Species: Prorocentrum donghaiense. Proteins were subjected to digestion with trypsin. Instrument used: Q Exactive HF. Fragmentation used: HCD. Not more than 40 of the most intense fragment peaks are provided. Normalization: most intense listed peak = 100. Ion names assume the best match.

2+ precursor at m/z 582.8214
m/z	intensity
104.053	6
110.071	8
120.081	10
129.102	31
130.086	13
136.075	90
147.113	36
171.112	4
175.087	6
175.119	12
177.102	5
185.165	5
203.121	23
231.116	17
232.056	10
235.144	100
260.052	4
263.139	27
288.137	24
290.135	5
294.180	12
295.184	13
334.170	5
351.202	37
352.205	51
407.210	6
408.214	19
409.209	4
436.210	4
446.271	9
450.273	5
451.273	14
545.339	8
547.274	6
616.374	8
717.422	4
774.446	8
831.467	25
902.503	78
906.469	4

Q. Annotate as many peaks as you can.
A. 175.119 (y1+), 446.271 (y4+), 545.339 (y5+), 616.374 (y6+), 717.422 (y7+), 774.446 (y8+), 831.467 (y9+), 902.503 (y10+), 263.139 (b2+), 334.170 (b3+), 235.144 (a2+), 171.112 (VA internal), 136.075 (immonium Y)

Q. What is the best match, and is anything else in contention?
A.
  YVAGGTAVTVAR | 99%

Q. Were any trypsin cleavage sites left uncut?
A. Missed sites: 0.

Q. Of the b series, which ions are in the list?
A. b2 and b3.

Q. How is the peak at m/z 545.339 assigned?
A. That peak, m/z 545.339, is y5+: the last 5 residues (VTVAR), charge 1+.